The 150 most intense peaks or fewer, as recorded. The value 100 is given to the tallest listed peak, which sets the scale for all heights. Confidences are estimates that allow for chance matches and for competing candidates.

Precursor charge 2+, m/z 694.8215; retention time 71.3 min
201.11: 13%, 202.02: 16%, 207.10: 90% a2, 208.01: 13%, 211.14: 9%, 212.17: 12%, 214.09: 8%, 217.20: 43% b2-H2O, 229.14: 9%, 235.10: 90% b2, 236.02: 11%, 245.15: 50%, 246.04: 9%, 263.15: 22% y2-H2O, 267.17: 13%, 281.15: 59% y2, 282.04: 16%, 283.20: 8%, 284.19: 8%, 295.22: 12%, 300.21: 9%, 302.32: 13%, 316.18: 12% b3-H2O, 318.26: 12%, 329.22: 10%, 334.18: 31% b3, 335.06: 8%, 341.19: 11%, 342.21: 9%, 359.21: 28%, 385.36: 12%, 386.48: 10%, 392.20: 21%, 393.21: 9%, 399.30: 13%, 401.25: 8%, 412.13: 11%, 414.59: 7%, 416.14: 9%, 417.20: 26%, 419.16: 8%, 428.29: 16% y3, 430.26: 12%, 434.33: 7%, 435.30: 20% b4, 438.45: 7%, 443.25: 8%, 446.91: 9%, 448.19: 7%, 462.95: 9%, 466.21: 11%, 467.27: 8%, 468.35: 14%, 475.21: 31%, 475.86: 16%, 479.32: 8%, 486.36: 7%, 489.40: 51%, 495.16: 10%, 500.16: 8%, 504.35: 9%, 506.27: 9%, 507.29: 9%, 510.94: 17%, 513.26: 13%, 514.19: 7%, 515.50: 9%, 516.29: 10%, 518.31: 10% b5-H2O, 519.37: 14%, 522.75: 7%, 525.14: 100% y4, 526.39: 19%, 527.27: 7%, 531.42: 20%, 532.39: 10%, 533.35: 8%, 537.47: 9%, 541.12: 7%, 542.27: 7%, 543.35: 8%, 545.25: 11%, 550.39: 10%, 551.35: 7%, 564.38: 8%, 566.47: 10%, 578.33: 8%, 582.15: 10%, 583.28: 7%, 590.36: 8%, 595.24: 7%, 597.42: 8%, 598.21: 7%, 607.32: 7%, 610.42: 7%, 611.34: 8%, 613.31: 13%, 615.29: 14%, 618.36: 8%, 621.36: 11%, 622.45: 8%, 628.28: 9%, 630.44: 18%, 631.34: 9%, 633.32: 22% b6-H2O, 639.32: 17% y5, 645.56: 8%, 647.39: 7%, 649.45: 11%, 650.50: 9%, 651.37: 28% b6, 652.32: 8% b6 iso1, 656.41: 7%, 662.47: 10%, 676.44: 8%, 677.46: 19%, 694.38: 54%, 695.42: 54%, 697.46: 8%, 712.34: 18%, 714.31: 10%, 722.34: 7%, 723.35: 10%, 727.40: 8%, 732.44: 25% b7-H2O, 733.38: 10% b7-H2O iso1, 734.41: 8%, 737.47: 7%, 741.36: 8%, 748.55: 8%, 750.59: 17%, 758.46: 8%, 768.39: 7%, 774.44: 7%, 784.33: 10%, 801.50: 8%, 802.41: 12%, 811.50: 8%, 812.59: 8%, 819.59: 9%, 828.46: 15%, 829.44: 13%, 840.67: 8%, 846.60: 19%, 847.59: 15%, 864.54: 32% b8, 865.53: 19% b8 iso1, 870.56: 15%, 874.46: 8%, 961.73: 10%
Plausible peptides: {"SFVTTDVNPFFD": 0.99}
PTMs: none | Monoisotopic mass: 1387.6296 Da | Mass error: -0.8 ppm | Backbone bonds with an ion: 8 of 11 | Precursor neutral mass: 1387.628 Da | Peptide ends: one end was not made by the enzyme

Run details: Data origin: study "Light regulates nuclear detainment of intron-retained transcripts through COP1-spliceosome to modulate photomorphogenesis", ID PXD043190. The sample was prepared from Arabidopsis thaliana. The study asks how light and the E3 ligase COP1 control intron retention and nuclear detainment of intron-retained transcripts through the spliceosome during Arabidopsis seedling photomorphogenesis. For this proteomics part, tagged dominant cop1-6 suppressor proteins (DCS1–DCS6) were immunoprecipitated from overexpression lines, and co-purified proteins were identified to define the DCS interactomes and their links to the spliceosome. Sample details: genotype: DCS4 overexpression (Flag tag); treatment: immunoprecipitation bait DCS4 (Flag tag). Digestion protease: trypsin. The spectra come from Orbitrap Fusion, and fragmentation was by HCD. MS2 resolution: low (0.5 m/z tolerance).